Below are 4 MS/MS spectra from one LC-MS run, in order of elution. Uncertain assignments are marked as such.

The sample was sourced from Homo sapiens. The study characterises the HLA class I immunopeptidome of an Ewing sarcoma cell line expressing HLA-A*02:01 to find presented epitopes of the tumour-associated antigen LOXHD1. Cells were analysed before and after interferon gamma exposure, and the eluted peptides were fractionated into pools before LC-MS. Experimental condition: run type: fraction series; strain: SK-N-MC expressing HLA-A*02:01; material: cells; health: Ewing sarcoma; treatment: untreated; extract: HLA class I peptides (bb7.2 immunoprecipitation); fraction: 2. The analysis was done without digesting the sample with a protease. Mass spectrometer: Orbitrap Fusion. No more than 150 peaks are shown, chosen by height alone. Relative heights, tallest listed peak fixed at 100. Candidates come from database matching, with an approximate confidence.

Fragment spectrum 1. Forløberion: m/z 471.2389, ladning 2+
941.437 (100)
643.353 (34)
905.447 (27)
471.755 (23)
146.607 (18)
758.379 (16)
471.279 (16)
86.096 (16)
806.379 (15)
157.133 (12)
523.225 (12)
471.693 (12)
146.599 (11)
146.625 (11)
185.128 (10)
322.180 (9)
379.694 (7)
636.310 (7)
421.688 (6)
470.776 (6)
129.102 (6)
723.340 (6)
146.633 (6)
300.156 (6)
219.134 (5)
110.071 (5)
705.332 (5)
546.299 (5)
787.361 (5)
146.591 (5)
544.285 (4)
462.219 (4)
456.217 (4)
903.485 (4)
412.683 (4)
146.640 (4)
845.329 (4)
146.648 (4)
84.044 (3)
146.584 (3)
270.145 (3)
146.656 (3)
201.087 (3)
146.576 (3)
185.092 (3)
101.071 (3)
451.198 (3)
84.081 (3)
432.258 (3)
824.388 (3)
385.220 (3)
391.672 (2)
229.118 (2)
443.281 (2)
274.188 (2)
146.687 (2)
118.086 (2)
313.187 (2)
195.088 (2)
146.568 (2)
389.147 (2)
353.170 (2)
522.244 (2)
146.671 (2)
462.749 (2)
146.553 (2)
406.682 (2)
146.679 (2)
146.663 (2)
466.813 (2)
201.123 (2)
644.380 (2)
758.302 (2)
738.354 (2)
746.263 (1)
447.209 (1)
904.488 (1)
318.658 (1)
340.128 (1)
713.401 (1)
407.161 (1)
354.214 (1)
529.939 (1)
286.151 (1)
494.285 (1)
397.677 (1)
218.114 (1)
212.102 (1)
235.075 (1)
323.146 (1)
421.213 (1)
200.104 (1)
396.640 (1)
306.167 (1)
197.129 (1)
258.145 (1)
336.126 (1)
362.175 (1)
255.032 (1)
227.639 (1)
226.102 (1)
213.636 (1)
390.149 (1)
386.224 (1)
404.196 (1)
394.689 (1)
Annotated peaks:
* 118.086 = y1 +V
* 219.134 = y2 +T
* 306.167 = y3 +S
* 195.088 = b2 +HG
* 323.146 = b4 +AG
* 523.225 = b6 +AE
* 636.310 = b7 +I
* 318.658 = b7 2+
* 723.340 = b8 +S
* 362.175 = b8 2+
* 824.388 = b9 +T
* 201.123 = y2-H2O
* 705.332 = b8-H2O
* 353.170 = b8-H2O 2+
* 806.379 = b9-H2O
* 84.044 = immonium E-H2O
* 86.096 = immonium L/I
* 110.071 = immonium H
Peptide candidates:
  HGAGAEISTV (0.90)
Monoisotopic mass: 940.4614 Da; Bonds covered: 6 of 9; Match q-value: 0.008

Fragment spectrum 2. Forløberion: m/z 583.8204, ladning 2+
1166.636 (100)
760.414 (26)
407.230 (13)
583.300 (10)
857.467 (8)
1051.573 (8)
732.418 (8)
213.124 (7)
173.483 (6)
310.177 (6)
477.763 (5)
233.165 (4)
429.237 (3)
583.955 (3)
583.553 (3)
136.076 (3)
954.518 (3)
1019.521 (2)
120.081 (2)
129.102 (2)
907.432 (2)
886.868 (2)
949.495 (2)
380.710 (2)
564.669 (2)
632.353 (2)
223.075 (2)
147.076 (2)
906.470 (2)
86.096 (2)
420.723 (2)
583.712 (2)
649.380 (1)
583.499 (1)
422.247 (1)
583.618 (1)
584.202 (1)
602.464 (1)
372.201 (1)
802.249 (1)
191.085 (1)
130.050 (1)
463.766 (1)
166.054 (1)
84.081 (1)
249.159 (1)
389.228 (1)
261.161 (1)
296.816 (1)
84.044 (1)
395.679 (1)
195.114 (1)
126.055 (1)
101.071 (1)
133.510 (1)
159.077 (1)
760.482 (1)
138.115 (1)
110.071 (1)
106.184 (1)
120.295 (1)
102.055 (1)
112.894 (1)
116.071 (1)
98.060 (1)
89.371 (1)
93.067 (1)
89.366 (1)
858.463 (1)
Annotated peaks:
* 116.071 = y1 +P
* 213.124 = y2 +P
* 310.177 = y3 +P
* 407.230 = y4 +P
* 261.161 = b2 +FL
* 632.353 = b5 +SRQ
* 760.414 = b6 +Q
* 380.710 = b6 2+
* 857.467 = b7 +P
* 429.237 = b7 2+
* 954.518 = b8 +P
* 477.763 = b8 2+
* 1051.573 = b9 +P
* 98.060 = y1-H2O
* 195.114 = y2-H2O
* 372.201 = b6-NH3 2+
* 420.723 = b7-NH3 2+
* 233.165 = a2
* 732.418 = a6
* 1166.636 = precursor
* 84.044 = immonium Q-NH3
* 86.096 = immonium L/I
* 101.071 = immonium Q
* 120.081 = immonium F
* 858.463 = b7 isotope
Peptide candidates:
  FLSRQQPPPP (0.95)
Monoisotopic mass: 1165.6244 Da; Bonds covered: 6 of 9; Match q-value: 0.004; Source protein: Wee1-like protein kinase (WEE1, P30291)

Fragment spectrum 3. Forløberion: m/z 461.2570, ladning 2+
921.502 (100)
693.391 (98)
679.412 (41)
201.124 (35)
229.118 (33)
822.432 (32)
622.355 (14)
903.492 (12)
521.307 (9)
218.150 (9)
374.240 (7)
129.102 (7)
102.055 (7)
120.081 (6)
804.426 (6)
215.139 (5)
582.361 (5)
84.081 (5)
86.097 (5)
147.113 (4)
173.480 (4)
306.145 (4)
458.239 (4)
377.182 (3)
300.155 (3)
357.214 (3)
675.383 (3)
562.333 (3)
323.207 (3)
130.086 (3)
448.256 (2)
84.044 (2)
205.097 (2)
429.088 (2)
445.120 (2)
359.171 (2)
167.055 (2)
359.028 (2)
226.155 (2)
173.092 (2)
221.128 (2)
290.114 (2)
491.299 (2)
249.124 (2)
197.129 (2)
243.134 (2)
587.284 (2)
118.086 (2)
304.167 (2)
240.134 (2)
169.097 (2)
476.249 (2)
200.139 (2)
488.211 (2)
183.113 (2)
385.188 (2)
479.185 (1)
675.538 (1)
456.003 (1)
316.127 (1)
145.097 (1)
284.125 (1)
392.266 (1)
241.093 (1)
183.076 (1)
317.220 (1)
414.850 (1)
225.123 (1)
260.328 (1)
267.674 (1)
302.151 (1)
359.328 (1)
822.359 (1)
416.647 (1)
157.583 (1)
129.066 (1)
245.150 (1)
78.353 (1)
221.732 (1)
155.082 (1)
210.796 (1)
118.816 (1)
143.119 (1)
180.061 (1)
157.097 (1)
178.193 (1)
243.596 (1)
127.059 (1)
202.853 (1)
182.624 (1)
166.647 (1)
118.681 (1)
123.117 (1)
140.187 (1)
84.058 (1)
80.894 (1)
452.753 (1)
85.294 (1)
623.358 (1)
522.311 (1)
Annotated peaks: no ion series assigned
Peptide candidates: no reliable match

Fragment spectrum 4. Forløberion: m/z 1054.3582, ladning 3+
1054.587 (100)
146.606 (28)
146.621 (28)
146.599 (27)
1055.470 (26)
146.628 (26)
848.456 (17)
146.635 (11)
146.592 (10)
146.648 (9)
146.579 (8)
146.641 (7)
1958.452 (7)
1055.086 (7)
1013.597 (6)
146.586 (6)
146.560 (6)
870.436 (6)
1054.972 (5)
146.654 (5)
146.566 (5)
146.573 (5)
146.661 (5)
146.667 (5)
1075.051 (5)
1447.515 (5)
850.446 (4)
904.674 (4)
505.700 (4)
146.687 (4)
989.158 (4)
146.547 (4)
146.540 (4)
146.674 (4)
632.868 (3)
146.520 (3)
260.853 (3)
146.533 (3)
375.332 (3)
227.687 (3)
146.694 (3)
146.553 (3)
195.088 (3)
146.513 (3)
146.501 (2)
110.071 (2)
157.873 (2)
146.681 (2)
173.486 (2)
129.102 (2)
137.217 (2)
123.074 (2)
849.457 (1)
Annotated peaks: no ion series assigned
Peptide candidates: unassigned